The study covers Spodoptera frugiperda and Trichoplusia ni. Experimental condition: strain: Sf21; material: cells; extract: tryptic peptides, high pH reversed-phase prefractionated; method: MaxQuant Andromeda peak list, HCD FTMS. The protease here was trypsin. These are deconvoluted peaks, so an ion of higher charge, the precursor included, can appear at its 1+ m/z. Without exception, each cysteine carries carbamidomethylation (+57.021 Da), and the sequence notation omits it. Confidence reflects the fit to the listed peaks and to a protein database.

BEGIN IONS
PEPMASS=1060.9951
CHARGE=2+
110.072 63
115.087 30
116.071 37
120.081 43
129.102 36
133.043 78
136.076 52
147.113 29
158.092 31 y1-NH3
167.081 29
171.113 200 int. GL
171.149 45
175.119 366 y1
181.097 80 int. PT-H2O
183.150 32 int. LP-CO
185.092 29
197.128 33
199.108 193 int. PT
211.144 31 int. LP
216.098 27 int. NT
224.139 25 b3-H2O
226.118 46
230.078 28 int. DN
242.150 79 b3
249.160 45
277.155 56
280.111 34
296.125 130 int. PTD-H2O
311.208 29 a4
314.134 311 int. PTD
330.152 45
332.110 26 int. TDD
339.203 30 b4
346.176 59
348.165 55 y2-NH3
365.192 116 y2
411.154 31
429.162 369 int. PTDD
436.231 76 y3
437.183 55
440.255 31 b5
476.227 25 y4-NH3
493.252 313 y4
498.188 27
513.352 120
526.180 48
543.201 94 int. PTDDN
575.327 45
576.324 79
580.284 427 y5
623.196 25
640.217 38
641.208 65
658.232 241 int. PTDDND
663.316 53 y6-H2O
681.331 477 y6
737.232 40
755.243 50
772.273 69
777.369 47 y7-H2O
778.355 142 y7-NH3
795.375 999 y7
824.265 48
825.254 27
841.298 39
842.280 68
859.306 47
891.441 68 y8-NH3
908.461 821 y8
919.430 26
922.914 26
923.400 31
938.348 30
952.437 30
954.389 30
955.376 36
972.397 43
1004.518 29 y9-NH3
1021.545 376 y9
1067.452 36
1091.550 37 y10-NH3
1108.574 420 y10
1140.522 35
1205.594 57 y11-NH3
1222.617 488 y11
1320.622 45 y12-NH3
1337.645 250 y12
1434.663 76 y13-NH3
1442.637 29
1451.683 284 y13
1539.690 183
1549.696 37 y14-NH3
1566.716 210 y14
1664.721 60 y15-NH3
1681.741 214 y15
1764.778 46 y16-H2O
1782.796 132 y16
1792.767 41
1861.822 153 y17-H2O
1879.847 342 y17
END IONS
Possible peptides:
1. AGLPTDDNDNSLLNTSGAW[Trp->Kynurenin]R, probability 90%
Formula: C87H137N27O35 | Theoretical neutral mass: 2119.9770 Da | Explained intensity: 80% | Bonds covered: 17 of 19 | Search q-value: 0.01 | Precursor neutral mass: 2119.976 Da | Stretches of unproven order: A1-L3